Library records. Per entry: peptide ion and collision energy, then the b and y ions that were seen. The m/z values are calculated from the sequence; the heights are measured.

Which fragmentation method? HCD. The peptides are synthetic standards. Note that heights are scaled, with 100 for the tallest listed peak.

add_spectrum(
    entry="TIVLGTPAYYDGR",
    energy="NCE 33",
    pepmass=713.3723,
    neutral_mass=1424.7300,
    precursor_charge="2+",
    peak_mz=[175.12,215.14,232.14,314.21,347.17,421.20,427.29,471.72,484.31,510.23,585.36,673.29,744.33,841.38,942.43,999.45,1112.54,1194.60,1211.61],
    y=[3,100,39,44,4,8,2,1,1,5,1,6,6,66,11,55,31,2,19],
    ion=["y1","b2","y2","b3","y3","y7++","b4","y8++","b5","y4","b6","y5","y6","y7","y8","y9","y10","b11","y11"]
)

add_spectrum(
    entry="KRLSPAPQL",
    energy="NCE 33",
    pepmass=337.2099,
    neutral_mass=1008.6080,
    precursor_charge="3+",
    peak_mz=[132.10,243.16,285.20,291.69,327.21,375.73,398.29,485.32,582.37,653.41],
    y=[52,5,5,41,90,18,2,24,23,100],
    ion=["y1","b4++","b2","b5++","b6++","b7++","b3","b4","b5","b6"]
)

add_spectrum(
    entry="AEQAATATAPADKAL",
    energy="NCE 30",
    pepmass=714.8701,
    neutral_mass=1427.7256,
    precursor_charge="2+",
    peak_mz=[132.10,201.09,203.14,329.15,331.23,400.18,429.24,446.26,471.22,517.30,572.27,614.35,614.83,643.30,685.39,744.35,786.44,815.39,857.47,958.52,983.48,1029.56,1100.59,1228.65,1297.64],
    y=[2,32,3,57,19,37,1,11,18,3,8,100,1,5,23,3,20,2,19,31,1,22,15,2,1],
    ion=["y1","b2","y2","b3","y3","b4","y9++","y4","b5","y5","b6","y6","y13++","b7","y7","b8","y8","b9","y9","y10","b11","y11","y12","y13","b14"]
)

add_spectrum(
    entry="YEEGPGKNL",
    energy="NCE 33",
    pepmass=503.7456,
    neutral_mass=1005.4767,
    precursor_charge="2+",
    peak_mz=[132.10,246.14,264.66,293.11,293.17,374.24,422.16,431.26,438.20,479.18,528.31,585.34,633.25,714.38,761.35,843.42,875.39],
    y=[10,9,6,100,2,11,9,6,2,3,47,55,1,48,6,20,8],
    ion=["y1","y2","y5++","b2","y6++","y3","b3","y4","b8++","b4","y5","y6","b6","y7","b7","y8","b8"]
)

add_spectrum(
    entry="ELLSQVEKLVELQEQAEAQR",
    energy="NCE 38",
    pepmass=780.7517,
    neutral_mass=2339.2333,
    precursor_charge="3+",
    peak_mz=[175.12,243.13,303.18,356.22,374.21,503.26,571.31,574.29,670.38,702.35,799.42,831.40,927.51,959.45,1040.60,1072.54,1139.67,1201.58,1268.71,1300.65,1413.73],
    y=[78,95,17,11,54,44,7,74,17,72,9,100,14,64,24,37,8,46,8,30,20],
    ion=["y1","b2","y2","b3","y3","y4","b5","y5","b6","y6","b7","y7","b8","y8","b9","y9","b10","y10","b11","y11","y12"]
)

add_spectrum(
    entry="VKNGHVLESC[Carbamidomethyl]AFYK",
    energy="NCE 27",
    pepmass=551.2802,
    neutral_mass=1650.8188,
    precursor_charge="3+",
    peak_mz=[147.11,228.17,268.65,310.18,318.18,374.73,388.18,439.25,457.24,482.76,509.24,528.28,536.29,558.77,562.78,598.30,627.30,635.36,655.81,671.83,688.31,712.84,748.45,753.36,775.34,776.88,877.49,904.39,1017.47,1116.54],
    y=[11,11,12,12,25,19,1,16,8,4,2,9,34,2,2,12,15,14,8,7,9,100,1,2,38,53,2,49,46,11],
    ion=["y1","b2","b5++","y2","b6++","b7++","y6++","b8++","y3","b9++","y8++","y4","b5","y9++","b10++","b11++","y10++","b6","y11++","b12++","y5","y12++","b7","b13++","y6","y13++","b8","y7","y8","y9"]
)

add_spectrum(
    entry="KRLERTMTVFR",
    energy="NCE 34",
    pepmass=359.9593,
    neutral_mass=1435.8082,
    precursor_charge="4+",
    peak_mz=[161.60,175.12,211.13,261.66,264.17,285.20,305.84,322.19,339.53,342.22,392.74,421.26,436.91,455.75,458.26,508.79,520.27,522.30,527.33,576.81,653.34,754.39],
    y=[2,42,1,1,1,1,1,100,1,4,3,27,8,2,4,4,2,10,1,3,1,1],
    ion=["y2++","y1","y3++","y4++","b4++","b2","b7+++","y2","b8+++","b5++","b6++","y3","y10+++","y7++","b7++","b8++","y8++","y4","b4","y9++","y5","y6"]
)

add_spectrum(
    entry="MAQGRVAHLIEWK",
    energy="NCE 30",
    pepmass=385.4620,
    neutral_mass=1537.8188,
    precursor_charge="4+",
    peak_mz=[147.11,203.08,333.19,344.71,413.23,426.22,446.25,462.23,469.93,482.76,539.30,575.32,604.85,668.88,688.40,714.37,825.46],
    y=[59,4,100,4,21,11,13,32,48,5,12,51,33,12,37,9,5],
    ion=["y1","b2","y2","y5++","y6++","b8++","y11+++","y3","y12+++","b9++","b10++","y4","y10++","y11++","y5","b7","y6"]
)

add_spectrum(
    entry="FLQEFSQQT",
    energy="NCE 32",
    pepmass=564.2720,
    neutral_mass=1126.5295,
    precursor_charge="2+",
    peak_mz=[120.07,248.12,261.16,376.18,389.22,463.21,518.26,665.33,752.36,880.42],
    y=[100,49,60,10,56,9,51,25,17,7],
    ion=["y1","y2","b2","y3","b3","y4","b4","b5","b6","b7"]
)

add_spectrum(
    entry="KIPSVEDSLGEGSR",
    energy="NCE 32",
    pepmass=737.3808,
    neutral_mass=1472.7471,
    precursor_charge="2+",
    peak_mz=[175.12,242.19,319.17,505.24,616.79,618.32,673.33,705.35,820.38,949.42,1048.49,1135.52,1232.58,1345.66],
    y=[8,9,10,13,95,7,2,30,19,32,21,31,100,3],
    ion=["y1","b2","y3","y5","y12++","y6","y13++","y7","y8","y9","y10","y11","y12","y13"]
)